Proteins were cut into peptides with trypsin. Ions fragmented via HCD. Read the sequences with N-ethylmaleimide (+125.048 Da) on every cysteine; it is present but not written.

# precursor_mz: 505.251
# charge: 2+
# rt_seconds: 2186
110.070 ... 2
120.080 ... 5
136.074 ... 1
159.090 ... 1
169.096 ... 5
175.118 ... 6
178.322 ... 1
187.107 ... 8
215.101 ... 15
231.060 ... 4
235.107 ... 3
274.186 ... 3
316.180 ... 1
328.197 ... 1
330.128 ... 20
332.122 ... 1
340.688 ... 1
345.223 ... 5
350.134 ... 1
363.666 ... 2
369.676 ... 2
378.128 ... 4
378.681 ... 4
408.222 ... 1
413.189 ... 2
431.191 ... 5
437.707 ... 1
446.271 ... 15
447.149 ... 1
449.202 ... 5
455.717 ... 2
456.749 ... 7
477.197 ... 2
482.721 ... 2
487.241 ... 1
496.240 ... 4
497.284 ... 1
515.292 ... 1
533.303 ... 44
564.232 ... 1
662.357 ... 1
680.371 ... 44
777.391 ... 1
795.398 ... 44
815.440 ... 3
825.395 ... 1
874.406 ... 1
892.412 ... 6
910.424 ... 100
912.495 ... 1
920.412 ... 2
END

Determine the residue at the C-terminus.
R (arginine).

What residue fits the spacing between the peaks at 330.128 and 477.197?
Between the peaks lies a gap of 147.069, matching phenylalanine (F), for which the residue mass is 147.068.

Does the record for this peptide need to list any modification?
Yes. To be listed: deamidation on N2.

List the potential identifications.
{"VN[+0.9840]DFSTAVR": 0.99}

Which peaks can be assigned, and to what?
y8 (910.424), y5 (533.303), y6 (680.371), y7 (795.398), b3 (330.128), b2 (215.101), y4 (446.271), a2 (187.107), y1 (175.118), y8-H2O (892.412), y3 (345.223), F immonium (120.080), a4 (449.202), int. N[+0.9840]D (231.060), prec-H2O++ (496.240), int. N[+0.9840]DF (378.128), int. FS (235.107), y2 (274.186), y8++ (455.717), b4 (477.197), y7-H2O (777.391), int. DFS (350.134), y6++ (340.688), int. DFS-H2O (332.122), y6-H2O (662.357), y3-NH3 (328.197), y5-H2O (515.292), b5 (564.232)